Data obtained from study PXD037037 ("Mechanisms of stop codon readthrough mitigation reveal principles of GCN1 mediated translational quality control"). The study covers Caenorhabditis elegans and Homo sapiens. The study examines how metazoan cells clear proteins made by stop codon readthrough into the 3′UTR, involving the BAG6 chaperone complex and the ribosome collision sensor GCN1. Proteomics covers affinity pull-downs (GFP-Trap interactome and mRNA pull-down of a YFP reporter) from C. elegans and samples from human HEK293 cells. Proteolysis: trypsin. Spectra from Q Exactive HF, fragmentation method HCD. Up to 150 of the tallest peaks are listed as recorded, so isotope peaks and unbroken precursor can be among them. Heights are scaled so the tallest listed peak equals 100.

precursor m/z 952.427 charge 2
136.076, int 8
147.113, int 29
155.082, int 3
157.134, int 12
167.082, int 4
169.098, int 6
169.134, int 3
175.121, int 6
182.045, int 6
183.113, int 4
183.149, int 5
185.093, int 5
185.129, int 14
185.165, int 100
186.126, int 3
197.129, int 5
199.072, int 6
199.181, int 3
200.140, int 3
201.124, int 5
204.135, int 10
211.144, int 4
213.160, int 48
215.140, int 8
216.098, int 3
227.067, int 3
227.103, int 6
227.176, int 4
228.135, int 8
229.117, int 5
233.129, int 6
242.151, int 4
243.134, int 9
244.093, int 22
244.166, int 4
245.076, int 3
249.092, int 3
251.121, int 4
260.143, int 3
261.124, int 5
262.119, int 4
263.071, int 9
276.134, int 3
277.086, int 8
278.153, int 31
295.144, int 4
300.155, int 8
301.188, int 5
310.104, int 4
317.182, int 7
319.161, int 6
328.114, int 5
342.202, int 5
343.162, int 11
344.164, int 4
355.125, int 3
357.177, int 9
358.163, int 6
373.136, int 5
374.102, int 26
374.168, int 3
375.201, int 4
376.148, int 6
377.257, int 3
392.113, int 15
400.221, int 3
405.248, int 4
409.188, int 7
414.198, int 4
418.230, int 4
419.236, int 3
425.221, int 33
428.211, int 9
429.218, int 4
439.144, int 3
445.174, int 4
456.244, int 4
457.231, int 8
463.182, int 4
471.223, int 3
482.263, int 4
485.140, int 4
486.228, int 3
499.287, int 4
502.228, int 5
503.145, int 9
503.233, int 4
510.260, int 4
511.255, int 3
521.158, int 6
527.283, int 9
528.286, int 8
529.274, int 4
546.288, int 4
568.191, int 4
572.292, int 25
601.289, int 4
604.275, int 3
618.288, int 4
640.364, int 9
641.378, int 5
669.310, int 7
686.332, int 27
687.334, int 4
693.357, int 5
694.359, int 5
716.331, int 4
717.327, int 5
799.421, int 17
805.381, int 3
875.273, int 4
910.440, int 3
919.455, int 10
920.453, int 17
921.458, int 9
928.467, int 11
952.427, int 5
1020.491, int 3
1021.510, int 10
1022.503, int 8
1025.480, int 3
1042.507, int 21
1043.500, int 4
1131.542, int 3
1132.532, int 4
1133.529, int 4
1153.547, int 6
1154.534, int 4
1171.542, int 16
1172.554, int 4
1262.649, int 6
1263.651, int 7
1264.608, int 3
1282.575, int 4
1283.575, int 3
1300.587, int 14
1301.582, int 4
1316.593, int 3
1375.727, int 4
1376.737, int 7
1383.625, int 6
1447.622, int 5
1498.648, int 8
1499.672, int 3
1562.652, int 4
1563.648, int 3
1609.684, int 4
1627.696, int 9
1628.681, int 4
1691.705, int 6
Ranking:
1. VIEDM[+15.9949]EENELNFFMK, 99%
Mods: oxidation on M5
Chemical formula: C83H126N18O29S2
Theoretical neutral mass: 1902.8380 Da
Intensity explained: 58%
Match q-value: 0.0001
Protein: NADH dehydrogenase [ubiquinone] 1 beta subcomplex subunit 10 (ndub-10, Q93831)
Species: Caenorhabditis elegans
Residues whose order the peaks leave open: V1-I2
What each peak is:
| m/z | ion |
|---|---|
| 147.11 | y1 |
| 185.17 | a2 |
| 200.14 | int LN-CO |
| 213.16 | b2 |
| 215.14 | int IE-CO |
| 216.10 | int EN-CO |
| 227.07 | int ED-H2O |
| 228.14 | int LN |
| 243.13 | int IE |
| 244.09 | int EN |
| 245.08 | int ED |
| 249.09 | int M[+15.9949]E-CO |
| 260.14 | y2-H2O |
| 261.12 | y2-NH3 |
| 262.12 | int NF |
| 263.07 | int DM[+15.9949] |
| 277.09 | int M[+15.9949]E |
| 278.15 | y2 |
| 295.14 | int FF |
| 342.20 | b3 |
| 355.13 | int EEN-H2O |
| 357.18 | int NEL |
| 358.16 | int IED |
| 373.14 | int EEN |
| 374.10 | int EDM[+15.9949]-H2O |
| 375.20 | int LNF |
| 392.11 | int EDM[+15.9949] |
| 409.19 | int NFF |
| 425.22 | y3 |
| 457.23 | b4 |
| 471.22 | int NELN |
| 521.16 | int EDM[+15.9949]E |
| 572.29 | y4 |
| 669.31 | y5-NH3 |
| 686.33 | y5 |
| 687.33 | y5 iso1 |
| 799.42 | y6 |
| 910.44 | y7-H2O |
| 928.47 | y7 |
| 952.43 | prec²⁺ |
| 1025.48 | y8-NH3 |
| 1042.51 | y8 |
| 1153.55 | y9-H2O |
| 1154.53 | y9-NH3 |
| 1171.54 | y9 |
| 1172.55 | y9 iso1 |
| 1282.58 | y10-H2O |
| 1283.58 | y10-H2O iso1 |
| 1300.59 | y10 |
| 1301.58 | y10 iso1 |
| 1383.63 | y11-CH4SO |
| 1447.62 | y11 |
| 1498.65 | y12-CH4SO |
| 1562.65 | y12 |
| 1563.65 | y12 iso1 |
| 1609.68 | b13-NH3 |
| 1627.70 | y13-CH4SO |
| 1691.71 | y13 |